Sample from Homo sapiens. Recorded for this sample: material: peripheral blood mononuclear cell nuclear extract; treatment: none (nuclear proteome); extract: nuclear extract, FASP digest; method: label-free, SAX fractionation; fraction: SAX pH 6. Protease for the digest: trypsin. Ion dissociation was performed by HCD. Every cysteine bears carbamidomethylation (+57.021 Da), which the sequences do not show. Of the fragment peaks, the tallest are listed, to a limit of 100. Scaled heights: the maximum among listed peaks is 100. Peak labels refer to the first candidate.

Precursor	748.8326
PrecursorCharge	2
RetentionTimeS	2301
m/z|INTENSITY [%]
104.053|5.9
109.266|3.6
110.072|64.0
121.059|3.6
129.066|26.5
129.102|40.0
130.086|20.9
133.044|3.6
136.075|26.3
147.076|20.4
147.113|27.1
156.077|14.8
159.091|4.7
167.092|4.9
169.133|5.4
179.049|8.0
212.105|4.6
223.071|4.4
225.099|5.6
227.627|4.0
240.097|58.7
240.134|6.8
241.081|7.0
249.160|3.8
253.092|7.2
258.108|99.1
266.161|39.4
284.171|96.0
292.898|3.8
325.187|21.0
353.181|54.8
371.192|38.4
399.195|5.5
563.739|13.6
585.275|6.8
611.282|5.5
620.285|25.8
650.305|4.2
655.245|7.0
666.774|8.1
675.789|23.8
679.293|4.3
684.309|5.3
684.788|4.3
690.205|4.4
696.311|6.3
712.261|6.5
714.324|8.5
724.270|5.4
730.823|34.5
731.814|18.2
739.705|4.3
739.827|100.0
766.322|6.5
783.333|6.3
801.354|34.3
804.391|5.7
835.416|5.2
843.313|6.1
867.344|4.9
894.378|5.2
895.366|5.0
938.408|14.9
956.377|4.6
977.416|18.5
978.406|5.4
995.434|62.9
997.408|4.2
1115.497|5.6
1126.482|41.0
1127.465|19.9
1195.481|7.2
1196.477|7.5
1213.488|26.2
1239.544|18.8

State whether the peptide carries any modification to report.
No, none.

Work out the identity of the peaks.
ion	m/z
imm M	104.053
imm H	110.072
y_1-H2O+	129.102
y_1-NH3+	130.086
y_1+	147.113
imm W	159.091
int(HS)	225.099
b_2-H2O+	240.097
b_2-NH3+	241.081
int(DH)	253.092
b_2+	258.108
y_2-H2O+	266.161
y_2+	284.171
b_3-H2O+	353.181
b_3+	371.192
y_3+	399.195
y_9++	563.739
y_4+	585.275
y_10-H2O++	611.282
y_10++	620.285
b_11-H2O++	666.774
b_11++	675.789
b_6-NH3+	679.293
y_11++	684.309
b_6+	696.311
y_5+	714.324
p-H2O++	739.827
b_7-NH3+	766.322
b_7+	783.333
y_6+	801.354
b_8-H2O+	894.378
b_8-NH3+	895.366
y_7+	938.408
y_8-H2O+	977.416
y_8-NH3+	978.406
y_8+	995.434
y_9+	1126.482
b_10-H2O+	1195.481
b_10-NH3+	1196.477
b_10+	1213.488
y_10+	1239.544

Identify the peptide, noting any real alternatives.
- EQLMGHSEWDHK 99%

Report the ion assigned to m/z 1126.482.
mz=1126.482; ion=y_9+; description=the last 9 residues (MGHSEWDHK), charge 1+

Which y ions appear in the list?
y1, y2, y3, y4, y5, y6, y7, y8, y9, y10 and y11.